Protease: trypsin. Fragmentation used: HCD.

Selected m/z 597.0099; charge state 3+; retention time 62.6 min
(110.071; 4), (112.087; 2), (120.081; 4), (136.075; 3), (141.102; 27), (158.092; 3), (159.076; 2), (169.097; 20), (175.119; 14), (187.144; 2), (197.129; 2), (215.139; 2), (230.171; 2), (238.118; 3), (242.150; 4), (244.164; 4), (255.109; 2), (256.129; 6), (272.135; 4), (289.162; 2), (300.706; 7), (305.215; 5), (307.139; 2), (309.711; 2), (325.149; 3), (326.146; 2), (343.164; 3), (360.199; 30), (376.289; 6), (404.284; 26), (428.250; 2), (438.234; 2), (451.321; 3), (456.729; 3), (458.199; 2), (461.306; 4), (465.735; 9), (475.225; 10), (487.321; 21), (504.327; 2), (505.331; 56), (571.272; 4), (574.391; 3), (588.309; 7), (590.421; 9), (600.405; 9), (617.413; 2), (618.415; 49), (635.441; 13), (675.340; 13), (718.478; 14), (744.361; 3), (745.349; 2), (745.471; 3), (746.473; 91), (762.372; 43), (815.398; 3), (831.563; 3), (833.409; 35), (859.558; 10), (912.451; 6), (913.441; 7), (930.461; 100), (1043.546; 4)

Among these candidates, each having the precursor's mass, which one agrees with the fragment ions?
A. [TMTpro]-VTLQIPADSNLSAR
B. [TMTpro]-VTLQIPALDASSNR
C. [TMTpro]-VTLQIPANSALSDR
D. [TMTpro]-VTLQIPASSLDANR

The peptide is [TMTpro]-VTLQIPASSLDANR (D). Count the b and y ions that match: 11 for A, 13 for B, 11 for C and 17 for D.

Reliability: 99%
Fragment ions:
m/z 930.461: y9
m/z 746.473: b4
m/z 505.331: b2
m/z 618.415: b3
m/z 762.372: y7
m/z 833.409: y8
m/z 360.199: y3
m/z 141.102: int PA-CO
m/z 404.284: b1
m/z 487.321: b2-H2O
m/z 169.097: int PA
m/z 175.119: y1
m/z 718.478: a4
m/z 675.340: y6
m/z 859.558: b5
m/z 475.225: y4
m/z 600.405: b3-H2O
m/z 465.735: y9²⁺
m/z 590.421: a3
m/z 913.441: y9-NH3
m/z 588.309: y5
m/z 256.129: int PAS
m/z 912.451: y9-H2O
m/z 376.289: a1
m/z 305.215: tag ion
m/z 272.135: y2-NH3
m/z 1043.546: y10
m/z 571.272: int PASSLD
m/z 242.150: int LQ
m/z 158.092: y1-NH3
m/z 744.361: y7-H2O
m/z 456.729: y9-H2O²⁺
m/z 815.398: y8-H2O
m/z 831.563: a5
m/z 238.118: y4²⁺
m/z 289.162: y2
m/z 458.199: y4-NH3
m/z 197.129: int TL-H2O
m/z 215.139: int TL
m/z 112.087: Imm-R-NH3
m/z 745.349: y7-NH3
m/z 159.076: int AS
m/z 187.144: int TL-CO